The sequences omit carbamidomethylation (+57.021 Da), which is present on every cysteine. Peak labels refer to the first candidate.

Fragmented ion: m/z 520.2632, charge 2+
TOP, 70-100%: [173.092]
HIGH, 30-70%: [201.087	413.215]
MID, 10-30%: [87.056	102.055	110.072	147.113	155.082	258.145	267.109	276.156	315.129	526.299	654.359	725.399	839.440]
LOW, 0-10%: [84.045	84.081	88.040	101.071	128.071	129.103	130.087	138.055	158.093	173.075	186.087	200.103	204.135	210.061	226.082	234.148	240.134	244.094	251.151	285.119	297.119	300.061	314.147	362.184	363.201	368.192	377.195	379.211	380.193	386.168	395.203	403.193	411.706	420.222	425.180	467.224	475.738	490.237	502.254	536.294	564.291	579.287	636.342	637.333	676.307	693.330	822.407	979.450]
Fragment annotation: 147.113 (y1); 276.156 (y2); 413.215 (y3); 526.299 (y4); 654.359 (y5); 725.399 (y6); 363.201 (y6++); 839.440 (y7); 420.222 (y7++); 201.087 (b2); 315.129 (b3); 386.168 (b4); 129.103 (y1-H2O); 130.087 (y1-NH3); 258.145 (y2-H2O); 395.203 (y3-H2O); 636.342 (y5-H2O); 637.333 (y5-NH3); 822.407 (y7-NH3); 411.706 (y7-NH3++); 475.738 (y8-H2O++); 297.119 (b3-H2O); 173.092 (a2); 158.093 (int. NA-CO); 186.087 (int. NA); 200.103 (int. AQ); 226.082 (int. EN-H2O); 244.094 (int. EN); 251.151 (int. LH); 267.109 (int. HE); 314.147 (int. NAQ); 362.184 (int. LHE-H2O); 379.211 (int. QLH); 380.193 (int. LHE); 84.045 (immonium E-H2O); 84.081 (immonium K-NH3); 87.056 (immonium N); 101.071 (immonium Q); 102.055 (immonium E); 110.072 (immonium H)
Peptide call: AENAQLHEK [0.99]
PTMs: none
Elemental formula: C43H70N14O16
Calculated monoisotopic mass: 1038.5094 Da
Precursor mass error: +2.3 ppm
Bond coverage: 7 of 8
Protein match: Ribosome-binding protein 1 (tcc-1, Q9GRZ9)
Position in protein: 523-531
Taxon: Caenorhabditis elegans
Order taken from the database: A1-E2

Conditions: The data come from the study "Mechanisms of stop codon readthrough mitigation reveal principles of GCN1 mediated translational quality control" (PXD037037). Organisms in this study: Caenorhabditis elegans and Homo sapiens. The digesting enzyme was trypsin. Fragmentation by HCD; spectra measured on Q Exactive HF.